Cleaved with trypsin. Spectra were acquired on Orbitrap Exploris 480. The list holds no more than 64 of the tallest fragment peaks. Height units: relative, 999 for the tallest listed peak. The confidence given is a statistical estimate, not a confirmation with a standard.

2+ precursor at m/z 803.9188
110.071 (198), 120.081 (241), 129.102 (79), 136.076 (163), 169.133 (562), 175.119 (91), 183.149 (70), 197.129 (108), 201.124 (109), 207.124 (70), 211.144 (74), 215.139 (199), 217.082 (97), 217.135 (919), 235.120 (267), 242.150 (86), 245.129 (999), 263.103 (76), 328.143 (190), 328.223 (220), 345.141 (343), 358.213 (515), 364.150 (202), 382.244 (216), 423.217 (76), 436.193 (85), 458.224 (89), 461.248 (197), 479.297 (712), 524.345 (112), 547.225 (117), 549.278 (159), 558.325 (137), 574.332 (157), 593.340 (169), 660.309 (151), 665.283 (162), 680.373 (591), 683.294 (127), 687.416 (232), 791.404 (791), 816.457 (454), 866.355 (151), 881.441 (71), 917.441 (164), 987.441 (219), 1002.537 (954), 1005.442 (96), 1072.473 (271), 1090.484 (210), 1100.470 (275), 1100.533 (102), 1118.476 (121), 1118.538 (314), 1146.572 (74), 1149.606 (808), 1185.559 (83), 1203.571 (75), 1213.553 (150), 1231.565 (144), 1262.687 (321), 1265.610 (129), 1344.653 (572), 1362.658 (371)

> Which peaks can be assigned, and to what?
175.119 is y(1) | 461.248 is y(4) | 574.332 is y(5) | 687.416 is y(6) | 816.457 is y(7) | 1002.537 is y(8) | 1149.606 is y(9) | 1262.687 is y(10) | 217.082 is b(2) | 345.141 is b(3) | 458.224 is b(4) | 1344.653 is b(11)-NH3 | 120.081 is imm. F

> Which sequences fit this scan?
SEQLFWELISQAR (99%)

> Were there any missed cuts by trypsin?
Zero missed sites.

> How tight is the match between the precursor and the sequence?
The theoretical m/z is 803.9148, which gives an error of +4.9 ppm.